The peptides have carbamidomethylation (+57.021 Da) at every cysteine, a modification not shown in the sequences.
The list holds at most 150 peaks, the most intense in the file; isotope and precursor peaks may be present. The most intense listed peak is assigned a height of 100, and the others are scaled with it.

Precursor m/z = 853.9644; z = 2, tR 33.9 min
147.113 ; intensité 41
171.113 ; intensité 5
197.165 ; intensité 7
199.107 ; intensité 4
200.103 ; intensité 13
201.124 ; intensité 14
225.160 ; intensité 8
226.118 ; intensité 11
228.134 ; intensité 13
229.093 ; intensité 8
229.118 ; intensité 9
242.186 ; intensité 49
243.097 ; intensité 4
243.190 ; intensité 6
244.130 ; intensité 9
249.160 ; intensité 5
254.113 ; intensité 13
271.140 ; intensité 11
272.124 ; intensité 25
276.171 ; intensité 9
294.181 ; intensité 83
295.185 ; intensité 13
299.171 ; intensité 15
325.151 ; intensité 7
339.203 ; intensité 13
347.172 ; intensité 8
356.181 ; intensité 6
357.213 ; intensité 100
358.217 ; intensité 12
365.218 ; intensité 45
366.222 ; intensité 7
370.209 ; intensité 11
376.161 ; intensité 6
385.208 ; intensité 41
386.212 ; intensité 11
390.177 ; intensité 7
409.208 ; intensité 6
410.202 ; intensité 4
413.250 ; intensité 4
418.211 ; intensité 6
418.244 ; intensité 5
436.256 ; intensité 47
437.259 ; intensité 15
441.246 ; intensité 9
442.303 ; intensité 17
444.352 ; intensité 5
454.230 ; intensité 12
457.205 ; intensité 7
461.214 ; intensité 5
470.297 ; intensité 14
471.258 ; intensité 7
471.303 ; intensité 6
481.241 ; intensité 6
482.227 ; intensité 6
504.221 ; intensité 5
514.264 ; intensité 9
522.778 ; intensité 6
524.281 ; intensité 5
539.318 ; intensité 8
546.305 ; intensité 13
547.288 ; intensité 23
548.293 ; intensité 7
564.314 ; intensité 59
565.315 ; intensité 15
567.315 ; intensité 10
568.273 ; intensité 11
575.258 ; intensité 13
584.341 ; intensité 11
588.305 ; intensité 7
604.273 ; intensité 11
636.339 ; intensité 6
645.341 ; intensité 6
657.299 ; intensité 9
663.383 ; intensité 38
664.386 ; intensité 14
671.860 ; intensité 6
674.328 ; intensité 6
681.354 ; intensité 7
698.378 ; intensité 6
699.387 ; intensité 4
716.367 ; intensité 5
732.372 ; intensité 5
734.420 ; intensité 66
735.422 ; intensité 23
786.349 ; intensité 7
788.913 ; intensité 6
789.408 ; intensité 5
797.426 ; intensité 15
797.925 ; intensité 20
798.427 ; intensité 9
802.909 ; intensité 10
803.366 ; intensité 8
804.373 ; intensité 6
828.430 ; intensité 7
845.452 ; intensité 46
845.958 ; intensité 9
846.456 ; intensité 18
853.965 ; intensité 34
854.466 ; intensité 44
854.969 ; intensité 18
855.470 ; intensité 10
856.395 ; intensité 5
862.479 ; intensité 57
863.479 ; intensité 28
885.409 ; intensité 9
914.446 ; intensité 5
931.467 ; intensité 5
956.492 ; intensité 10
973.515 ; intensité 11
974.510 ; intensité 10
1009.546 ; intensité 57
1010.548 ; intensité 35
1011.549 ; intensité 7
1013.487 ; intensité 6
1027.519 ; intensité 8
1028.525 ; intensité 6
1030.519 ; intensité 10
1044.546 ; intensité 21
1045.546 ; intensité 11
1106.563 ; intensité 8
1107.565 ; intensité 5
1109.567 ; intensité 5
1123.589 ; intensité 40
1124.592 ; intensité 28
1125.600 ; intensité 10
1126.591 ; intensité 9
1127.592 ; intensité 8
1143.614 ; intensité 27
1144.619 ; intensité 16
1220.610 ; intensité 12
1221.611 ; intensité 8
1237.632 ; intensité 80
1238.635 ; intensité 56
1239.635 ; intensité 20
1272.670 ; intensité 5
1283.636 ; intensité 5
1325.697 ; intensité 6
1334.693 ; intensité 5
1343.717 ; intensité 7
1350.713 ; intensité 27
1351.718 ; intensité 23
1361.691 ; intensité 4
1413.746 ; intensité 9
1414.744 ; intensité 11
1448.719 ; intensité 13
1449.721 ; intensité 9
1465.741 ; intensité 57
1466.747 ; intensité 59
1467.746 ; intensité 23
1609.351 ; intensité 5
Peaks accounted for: 147.113 y1, 171.113 internal-AV, 200.103 internal-QA, 201.124 internal-DI-28, 225.160 b2-17, 228.134 internal-IN, 229.093 internal-NN, 229.118 internal-DI, 242.186 b2, 243.190 b2 M+1, 244.130 internal-KD, 271.140 internal-QAA, 276.171 y2-18, 294.181 y2, 295.185 y2 M+1, 299.171 internal-QAV, 339.203 b3-18, 347.172 internal-FQA, 357.213 b3, 358.217 b3 M+1, 365.218 y3, 366.222 y3 M+1, 370.209 internal-AVQA, 376.161 internal-NNF, 390.177 internal-NFQ, 418.211 internal-QAAF, 418.244 y4-18, 436.256 y4, 437.259 y4 M+1, 442.303 a4, 457.205 internal-DINN, 461.214 internal-NFQA, 470.297 b4, 471.258 internal-KDIN, 471.303 b4 M+1, 504.221 internal-NNFQ, 514.264 b9-17^2, 522.778 b9^2, 547.288 y5-17, 548.293 y5-17 M+1, 564.314 y5, 565.315 y5 M+1, 567.315 b5-17, 584.341 b5, 636.339 b11^2, 663.383 y6, 664.386 y6 M+1, 671.860 b12^2, 681.354 b6-17, 698.378 b6, 699.387 b6 M+1, 734.420 y7, 735.422 y7 M+1, 788.913 y14-17^2, 789.408 y14-17^2 M+1, 797.426 y14^2, 797.925 y14^2 M+1, 798.427 y14^2 M+2, 828.430 b7-17, 845.452 b7, 846.456 b7 M+1, 853.965 precursor^2, 854.466 precursor^2 M+1, 854.969 precursor^2 M+2, 855.470 precursor^2 M+3, 862.479 y8, 863.479 y8 M+1, 956.492 b8-17, 973.515 b8, 974.510 b8 M+1, 1009.546 y9, 1010.548 y9 M+1, 1011.549 y9 M+2, 1027.519 b9-17, 1028.525 b9-17 M+1, 1044.546 b9, 1045.546 b9 M+1, 1106.563 y10-17, 1107.565 y10-17 M+1, 1123.589 y10, 1124.592 y10 M+1, 1125.600 y10 M+2, 1143.614 b10, 1144.619 b10 M+1, 1220.610 y11-17, 1221.611 y11-17 M+1, 1237.632 y11, 1238.635 y11 M+1, 1239.635 y11 M+2, 1325.697 b12-17, 1350.713 y12, 1351.718 y12 M+1, 1413.746 b13, 1414.744 b13 M+1, 1448.719 y13-17, 1449.721 y13-17 M+1, 1465.741 y13, 1466.747 y13 M+1, 1467.746 y13 M+2
Candidate: LKDINNFQAVQAAFK [firm, 99%]
Modifications: none
Elemental formula: C78H123N21O22
Monoisotopic mass: 1705.9152 Da
Cleavages seen: 14 of 14
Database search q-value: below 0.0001
Taxon: Flavobacterium johnsoniae
Residues whose order the peaks leave open: none

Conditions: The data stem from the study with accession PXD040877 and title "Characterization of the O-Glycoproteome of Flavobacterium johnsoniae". Sampled organism(s): Flavobacterium johnsoniae UW101. Sample details: strain: UW101; extract: SDS-PAGE gel bands, trypsin digest. Proteolytic enzyme: trypsin. Spectrometer: Orbitrap Fusion Lumos.